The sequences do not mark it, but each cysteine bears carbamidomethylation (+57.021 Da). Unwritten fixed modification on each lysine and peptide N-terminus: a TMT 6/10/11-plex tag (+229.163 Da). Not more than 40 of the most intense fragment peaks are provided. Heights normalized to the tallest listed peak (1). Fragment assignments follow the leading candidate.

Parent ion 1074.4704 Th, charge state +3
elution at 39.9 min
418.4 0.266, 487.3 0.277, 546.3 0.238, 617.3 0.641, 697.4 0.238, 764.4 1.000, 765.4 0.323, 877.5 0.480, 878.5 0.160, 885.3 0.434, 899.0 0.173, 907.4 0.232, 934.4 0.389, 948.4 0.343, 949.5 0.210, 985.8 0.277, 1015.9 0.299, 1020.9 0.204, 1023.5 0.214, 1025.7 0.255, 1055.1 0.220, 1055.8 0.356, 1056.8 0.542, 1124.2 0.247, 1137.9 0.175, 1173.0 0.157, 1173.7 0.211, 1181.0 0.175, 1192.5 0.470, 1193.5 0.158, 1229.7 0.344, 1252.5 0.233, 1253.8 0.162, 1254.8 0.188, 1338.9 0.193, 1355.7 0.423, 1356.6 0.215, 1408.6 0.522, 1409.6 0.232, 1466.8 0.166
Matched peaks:
  418.4 y3
  487.3 b2
  546.3 y4
  617.3 y5
  697.4 b4
  764.4 y6
  765.4 y6 isotope
  877.5 y7
  878.5 y7 isotope
  885.3 b15-H3PO4++
  907.4 y15++
  934.4 b15++
  948.4 y8
  949.5 y8 isotope
  985.8 y17++
  1015.9 b16++
  1124.2 b19-H3PO4++
  1137.9 b18++
  1173.0 b19++
  1181.0 b20-H3PO4++
  1192.5 y10
  1193.5 y10 isotope
  1229.7 b20++
  1252.5 b9
  1338.9 b22++
  1355.7 y11
  1356.6 y11 isotope
  1408.6 b11
  1466.8 b24++
Match: QEPLGS[+79.9663]DSEGVNCLAYDEAIM[+15.9949]AQQDR
Conf.: 0.65
Alternatives: QEPLGSDS[+79.9663]EGVNCLAYDEAIM[+15.9949]AQQDR, 0.30
Protein's organism: Homo sapiens; Neutral mass: 3220.389 Da

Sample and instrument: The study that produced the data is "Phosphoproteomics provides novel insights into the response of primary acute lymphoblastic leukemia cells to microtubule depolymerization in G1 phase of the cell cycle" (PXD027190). Sampled organism(s): Homo sapiens. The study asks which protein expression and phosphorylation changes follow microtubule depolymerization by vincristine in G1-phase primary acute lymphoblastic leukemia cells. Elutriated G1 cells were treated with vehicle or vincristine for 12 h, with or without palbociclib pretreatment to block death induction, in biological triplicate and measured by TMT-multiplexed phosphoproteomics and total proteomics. Recorded for this sample: strain: ALL-5 primary acute lymphoblastic leukemia cells; material: cells (G1 phase, elutriated); health: acute lymphoblastic leukemia; medium: Iscove's Modified Dulbecco's Medium with supplements; extract: phosphopeptide enriched (TiO2 and Fe-NTA). Peptides were generated by digestion with trypsin. Data were collected on Orbitrap Fusion Lumos. Expect fragment mass errors of up to 0.5 m/z.